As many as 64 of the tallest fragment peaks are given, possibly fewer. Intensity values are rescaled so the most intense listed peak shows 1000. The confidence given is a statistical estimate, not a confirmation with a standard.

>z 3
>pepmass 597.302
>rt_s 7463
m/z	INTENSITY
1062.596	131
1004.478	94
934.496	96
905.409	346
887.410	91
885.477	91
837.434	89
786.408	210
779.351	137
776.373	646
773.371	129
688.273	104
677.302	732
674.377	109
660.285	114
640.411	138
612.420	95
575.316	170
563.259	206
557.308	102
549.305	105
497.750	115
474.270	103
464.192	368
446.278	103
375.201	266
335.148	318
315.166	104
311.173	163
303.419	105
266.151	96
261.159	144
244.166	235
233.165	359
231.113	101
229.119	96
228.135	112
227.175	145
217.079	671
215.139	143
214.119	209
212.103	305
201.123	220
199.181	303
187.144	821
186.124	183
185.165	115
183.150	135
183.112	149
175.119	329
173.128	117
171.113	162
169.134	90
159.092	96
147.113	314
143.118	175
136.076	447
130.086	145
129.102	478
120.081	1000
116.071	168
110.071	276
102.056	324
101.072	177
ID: FLNVTPNVEVNVEC(cam)R
Probability correct: 0.99
Next best: none found
PTMs: carbamidomethylation on C14; Chemical formula: C77H124N22O25S; Explained intensity: 43%; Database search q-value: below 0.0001; From protein: Sodium/potassium-transporting ATPase subunit beta-2 (ATP1B2, P14415); Taxon: Homo sapiens; Residues whose order the peaks leave open: F1-L2, P6-N7
Fragment ions: 102.056 (imm(E)) | 120.081 (imm(F)) | 175.119 (y1) | 233.165 (a2) | 261.159 (b2) | 311.173 (internal PNV) | 315.166 (internal NVT) | 335.148 (y2) | 375.201 (b3) | 446.278 (a4) | 464.192 (y3) | 474.270 (b4) | 557.308 (b5-H2O) | 563.259 (y4) | 575.316 (b5) | 677.302 (y5) | 776.373 (y6) | 786.408 (b7) | 885.477 (b8) | 887.410 (y7-H2O) | 905.409 (y7) | 1004.478 (y8)

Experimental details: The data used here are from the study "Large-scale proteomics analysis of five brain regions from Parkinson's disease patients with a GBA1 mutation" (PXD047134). The sample was taken from Homo sapiens. The sample: material: brain tissue; clinical group: idiopathic Parkinson's disease. Digestion was done with trypsin. Instrument and fragmentation method: Q Exactive HF, HCD.